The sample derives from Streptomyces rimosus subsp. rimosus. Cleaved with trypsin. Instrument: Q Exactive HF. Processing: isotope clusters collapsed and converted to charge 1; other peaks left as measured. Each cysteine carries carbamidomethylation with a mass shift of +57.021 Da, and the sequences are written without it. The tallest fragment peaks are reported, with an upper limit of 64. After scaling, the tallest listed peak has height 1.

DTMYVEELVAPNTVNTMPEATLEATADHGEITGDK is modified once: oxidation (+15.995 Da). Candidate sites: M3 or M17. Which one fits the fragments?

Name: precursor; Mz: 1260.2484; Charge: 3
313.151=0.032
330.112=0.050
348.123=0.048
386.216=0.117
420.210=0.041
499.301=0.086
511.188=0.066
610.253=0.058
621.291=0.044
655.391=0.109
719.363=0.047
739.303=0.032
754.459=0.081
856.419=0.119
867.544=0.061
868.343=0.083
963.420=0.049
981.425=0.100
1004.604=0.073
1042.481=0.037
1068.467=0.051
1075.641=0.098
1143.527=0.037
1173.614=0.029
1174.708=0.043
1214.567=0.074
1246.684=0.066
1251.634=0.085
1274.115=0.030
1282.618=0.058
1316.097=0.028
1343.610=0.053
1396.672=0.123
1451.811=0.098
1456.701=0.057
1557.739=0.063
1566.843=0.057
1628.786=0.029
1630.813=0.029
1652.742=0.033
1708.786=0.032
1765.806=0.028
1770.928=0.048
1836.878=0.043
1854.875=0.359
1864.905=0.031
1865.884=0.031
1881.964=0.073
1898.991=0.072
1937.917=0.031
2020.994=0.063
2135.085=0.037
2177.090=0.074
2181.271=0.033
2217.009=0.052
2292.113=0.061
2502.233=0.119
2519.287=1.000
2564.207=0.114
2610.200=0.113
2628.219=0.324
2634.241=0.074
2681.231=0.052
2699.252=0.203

The ions b8 at 981.425, y25 at 2628.219 and y26 at 2699.252 fit M17 and not M3. Position of the modification: M17. Written out: DTMYVEELVAPNTVNTM[Oxidation]PEATLEATADHGEITGDK.

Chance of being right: 0.99
Fragment ions: PNT internal (313.151), b3-H2O (330.112), b3 (348.123), y4 (420.210), b4 (511.188), b5 (610.253), y7 (719.363), b6 (739.303), y8 (856.419), b7 (868.343), b8-H2O (963.420), b8 (981.425), y10 (1042.481), y11 (1143.527), y12 (1214.567), y13 (1343.610), y14 (1456.701), y15 (1557.739), y16 (1628.786), y18-H2O (1836.878), y18 (1854.875), y19-CH4SO (1937.917), y21 (2217.009), y25-CH4SO (2564.207), y25-H2O (2610.200), y25 (2628.219), y26-H2O (2681.231), y26 (2699.252)